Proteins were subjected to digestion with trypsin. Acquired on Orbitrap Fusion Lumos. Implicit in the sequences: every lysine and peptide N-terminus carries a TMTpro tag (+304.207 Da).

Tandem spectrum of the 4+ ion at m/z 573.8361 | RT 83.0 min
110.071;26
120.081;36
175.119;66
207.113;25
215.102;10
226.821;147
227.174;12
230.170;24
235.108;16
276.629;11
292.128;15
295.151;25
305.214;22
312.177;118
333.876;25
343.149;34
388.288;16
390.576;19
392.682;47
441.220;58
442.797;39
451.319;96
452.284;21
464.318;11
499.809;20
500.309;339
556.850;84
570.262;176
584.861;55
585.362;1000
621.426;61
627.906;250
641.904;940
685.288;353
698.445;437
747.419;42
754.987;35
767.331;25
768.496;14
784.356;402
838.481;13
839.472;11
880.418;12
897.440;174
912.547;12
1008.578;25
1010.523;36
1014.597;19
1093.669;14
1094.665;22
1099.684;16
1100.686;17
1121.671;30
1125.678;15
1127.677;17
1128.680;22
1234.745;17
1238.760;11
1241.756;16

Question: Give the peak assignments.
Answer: y1 (175.119), y2 (312.177), y3 (441.220), y4 (570.262), y5 (685.288), y5^2 (343.149), y6 (784.356), y6^2 (392.682), y7 (897.440), y8 (1010.523), b1 (452.284), b2^2 (442.797), b3^2 (500.309), b4^2 (556.850), b5^2 (585.362), b6^2 (641.904), b7^2 (698.445), b8^2 (754.987), y2-NH3 (295.151), y4-H2O^2 (276.629), y6-NH3 (767.331), y7-NH3 (880.418), internal VD (215.102), internal LL (227.174), immonium H (110.071), immonium F (120.081), intact tag (305.214)

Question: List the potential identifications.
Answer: FKDLGLLIVDEEHR
Confidence: 99%
Runners-up: -